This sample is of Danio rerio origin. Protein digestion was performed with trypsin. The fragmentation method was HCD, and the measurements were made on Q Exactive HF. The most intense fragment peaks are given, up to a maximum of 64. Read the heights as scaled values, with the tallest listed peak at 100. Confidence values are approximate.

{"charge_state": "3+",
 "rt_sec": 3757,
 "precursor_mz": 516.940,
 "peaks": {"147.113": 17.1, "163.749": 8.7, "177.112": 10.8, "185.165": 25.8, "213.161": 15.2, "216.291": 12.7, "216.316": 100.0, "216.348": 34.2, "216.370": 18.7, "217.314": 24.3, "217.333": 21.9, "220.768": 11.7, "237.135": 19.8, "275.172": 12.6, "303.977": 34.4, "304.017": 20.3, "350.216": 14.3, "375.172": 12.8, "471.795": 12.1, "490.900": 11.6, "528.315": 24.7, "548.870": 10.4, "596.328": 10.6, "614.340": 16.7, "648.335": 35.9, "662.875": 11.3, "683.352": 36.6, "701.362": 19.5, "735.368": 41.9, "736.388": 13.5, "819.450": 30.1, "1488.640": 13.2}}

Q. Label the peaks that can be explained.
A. 735.368 is y6; 683.352 is b6-H2O; 648.335 is y5; 237.135 is b2; 701.362 is b6; 147.113 is y1; 350.216 is b3; 275.172 is y2; 596.328 is b5-H2O

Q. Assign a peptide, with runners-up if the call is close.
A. HVITYSISPFEQK [99%]

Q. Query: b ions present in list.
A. b2, b3 and b6.

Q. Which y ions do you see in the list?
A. y1, y2, y5 and y6.